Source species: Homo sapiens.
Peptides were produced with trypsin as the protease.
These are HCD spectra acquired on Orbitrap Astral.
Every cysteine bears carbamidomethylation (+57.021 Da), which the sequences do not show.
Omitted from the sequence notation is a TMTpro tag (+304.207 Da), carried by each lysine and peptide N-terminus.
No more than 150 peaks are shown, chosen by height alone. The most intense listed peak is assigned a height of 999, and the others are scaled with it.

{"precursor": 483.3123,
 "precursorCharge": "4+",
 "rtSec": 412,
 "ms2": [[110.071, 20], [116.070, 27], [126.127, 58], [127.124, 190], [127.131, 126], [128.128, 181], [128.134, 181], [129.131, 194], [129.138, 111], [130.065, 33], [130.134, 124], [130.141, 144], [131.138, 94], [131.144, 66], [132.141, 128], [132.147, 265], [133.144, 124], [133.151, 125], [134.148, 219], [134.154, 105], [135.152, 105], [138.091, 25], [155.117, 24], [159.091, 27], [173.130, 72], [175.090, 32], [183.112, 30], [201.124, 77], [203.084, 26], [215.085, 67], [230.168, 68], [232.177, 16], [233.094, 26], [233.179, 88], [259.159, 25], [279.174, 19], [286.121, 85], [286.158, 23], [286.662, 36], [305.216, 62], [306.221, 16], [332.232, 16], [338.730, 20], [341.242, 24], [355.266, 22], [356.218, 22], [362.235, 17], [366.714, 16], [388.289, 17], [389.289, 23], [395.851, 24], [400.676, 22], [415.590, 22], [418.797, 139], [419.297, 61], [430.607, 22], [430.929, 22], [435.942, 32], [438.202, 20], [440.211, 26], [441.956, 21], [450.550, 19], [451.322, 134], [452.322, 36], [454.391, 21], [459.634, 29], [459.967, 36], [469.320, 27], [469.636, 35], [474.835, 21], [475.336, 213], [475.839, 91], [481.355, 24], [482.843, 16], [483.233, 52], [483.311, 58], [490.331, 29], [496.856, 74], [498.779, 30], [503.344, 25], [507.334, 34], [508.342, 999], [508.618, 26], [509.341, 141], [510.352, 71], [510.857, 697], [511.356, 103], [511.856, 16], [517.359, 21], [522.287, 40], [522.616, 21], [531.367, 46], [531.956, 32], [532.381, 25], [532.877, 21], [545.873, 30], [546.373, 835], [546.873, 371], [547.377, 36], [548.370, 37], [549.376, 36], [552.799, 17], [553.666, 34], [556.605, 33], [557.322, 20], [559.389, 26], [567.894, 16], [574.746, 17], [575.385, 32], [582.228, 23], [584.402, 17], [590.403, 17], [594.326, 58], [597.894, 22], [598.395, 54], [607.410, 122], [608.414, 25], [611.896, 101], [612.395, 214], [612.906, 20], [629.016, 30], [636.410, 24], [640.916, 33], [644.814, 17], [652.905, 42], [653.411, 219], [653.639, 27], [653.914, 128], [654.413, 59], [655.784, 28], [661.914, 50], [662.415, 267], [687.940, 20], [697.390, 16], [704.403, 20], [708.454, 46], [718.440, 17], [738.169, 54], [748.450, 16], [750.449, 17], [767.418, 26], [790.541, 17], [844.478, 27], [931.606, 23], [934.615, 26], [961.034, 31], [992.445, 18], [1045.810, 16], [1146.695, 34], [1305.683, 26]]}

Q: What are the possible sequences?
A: KVIAAMTVGK, probability 0.99

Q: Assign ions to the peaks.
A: reporter ion 126.127, reporter ion 127.124, reporter ion 127.131, reporter ion 128.128, reporter ion 128.134, reporter ion 129.131, reporter ion 129.138, reporter ion 130.134, reporter ion 130.141, reporter ion 131.138, reporter ion 131.144, reporter ion 132.141, reporter ion 132.147, reporter ion 133.144, reporter ion 133.151, reporter ion 134.148, reporter ion 134.154, reporter ion 135.152, internal-TV-CO 173.130, internal-AM-CO 175.090, internal-TV-H2O 183.112, internal-TV 201.124, internal-AM 203.084, internal-MT-H2O 215.085, internal-MT 233.094, intact tag 305.216, intact tag iso1 306.221, b2++ 418.797, b2++ iso1 419.297, y1+ 451.322, y1+ iso1 452.322, b3++ 475.336, b3++ iso1 475.839, prec++++ 483.311, y2-H2O+ 490.331, y2+ 508.342, y2+ iso1 509.341, b4++ 510.857, b4++ iso1 511.356, b4++ iso2 511.856, b5++ 546.373, b5++ iso1 546.873, b5++ iso2 547.377, y3+ 607.410, y3+ iso1 608.414, b6++ 611.896, b7-H2O++ 653.411, b7-H2O++ iso1 653.914, b7-H2O++ iso2 654.413, b7++ 662.415, y4+ 708.454

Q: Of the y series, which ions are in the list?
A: y1, y2, y3 and y4.